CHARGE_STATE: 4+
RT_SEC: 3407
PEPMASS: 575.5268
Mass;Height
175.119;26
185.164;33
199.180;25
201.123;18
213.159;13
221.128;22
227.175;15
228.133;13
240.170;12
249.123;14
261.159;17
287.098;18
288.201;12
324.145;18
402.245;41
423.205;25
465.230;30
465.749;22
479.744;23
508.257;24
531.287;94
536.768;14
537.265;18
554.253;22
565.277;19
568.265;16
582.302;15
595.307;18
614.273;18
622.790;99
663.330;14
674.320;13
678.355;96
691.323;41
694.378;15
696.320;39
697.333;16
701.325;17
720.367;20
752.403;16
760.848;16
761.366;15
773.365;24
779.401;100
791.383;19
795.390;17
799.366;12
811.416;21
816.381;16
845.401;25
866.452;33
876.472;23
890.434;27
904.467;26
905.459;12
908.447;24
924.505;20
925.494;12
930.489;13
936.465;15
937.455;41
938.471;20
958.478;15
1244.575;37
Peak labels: 175.119 [y1], 288.201 [y2], 402.245 [y3], 531.287 [y4], 678.355 [y5], 779.401 [y6], 908.447 [y7], 465.230 [b4], 691.323 [b6], 845.401 [b8], 423.205 [b8^2], 958.478 [b9], 479.744 [b9^2], 508.257 [b10^2], 536.768 [b11^2], 565.277 [b12^2], 1244.575 [b13], 622.790 [b13^2], 696.320 [b14^2], 760.848 [b15^2], 890.434 [y7-H2O], 614.273 [b13-NH3^2], 663.330 [a6], 930.489 [a9], 221.128 [internal TF-CO], 228.133 [internal NL], 249.123 [internal TF], 287.098 [internal GGGD], 537.265 [b11^2+i]
Top hit: NGHRPEPGLGGGDFETFENLR
Match confidence: near certain, 99%
Mods: none; Elemental formula: C99H147N31O33; Monoisotopic mass: 2298.0778 Da; Bonds covered: 15 of 20; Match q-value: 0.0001; Cleavage: one end was not made by the enzyme; Residues whose order the peaks leave open: N1-R4, P5-E6, P7-G8

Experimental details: The sample analysed here came from Homo sapiens. Experimental condition: material: saliva. Digestion protease: trypsin. Fragment spectra were generated by HCD and measured on Q Exactive.